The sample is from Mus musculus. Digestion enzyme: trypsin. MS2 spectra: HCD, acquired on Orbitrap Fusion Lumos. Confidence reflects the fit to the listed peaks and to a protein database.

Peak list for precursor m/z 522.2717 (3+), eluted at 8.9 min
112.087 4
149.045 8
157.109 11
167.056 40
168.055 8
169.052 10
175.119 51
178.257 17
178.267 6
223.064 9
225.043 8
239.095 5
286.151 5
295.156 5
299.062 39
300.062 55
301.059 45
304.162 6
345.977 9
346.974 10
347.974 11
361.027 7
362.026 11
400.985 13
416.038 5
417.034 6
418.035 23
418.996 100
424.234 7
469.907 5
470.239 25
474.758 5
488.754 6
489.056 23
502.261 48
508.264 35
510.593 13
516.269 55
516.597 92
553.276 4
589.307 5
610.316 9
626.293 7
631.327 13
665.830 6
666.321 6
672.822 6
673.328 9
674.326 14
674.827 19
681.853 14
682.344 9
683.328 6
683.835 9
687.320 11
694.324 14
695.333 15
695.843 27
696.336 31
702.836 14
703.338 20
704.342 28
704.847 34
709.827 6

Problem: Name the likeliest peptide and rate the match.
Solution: (+304.21)-QREEEERER
Estimated probability: 95%
Other contenders: none close

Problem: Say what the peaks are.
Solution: 516.597 -> precursor-NH3^3, 516.269 -> precursor-H2O^3, 175.119 -> y(1), 695.843 -> b(8)^2, 631.327 -> b(7)^2, 157.109 -> y(1)-H2O, 424.234 -> b(4)^2, 304.162 -> y(2), 488.754 -> b(5)^2, 286.151 -> y(2)-H2O, 295.156 -> y(4)^2, 589.307 -> y(4), 553.276 -> b(6)^2, 112.087 -> imm. R-NH3

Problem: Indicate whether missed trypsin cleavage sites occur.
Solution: After R2 and R7; 2 in total.

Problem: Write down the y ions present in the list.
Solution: y1, y2 and y4.

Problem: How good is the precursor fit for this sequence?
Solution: With a calculated m/z of 522.2715, the error comes to +0.4 ppm.

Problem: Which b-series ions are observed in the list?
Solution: b4, b5, b6, b7 and b8.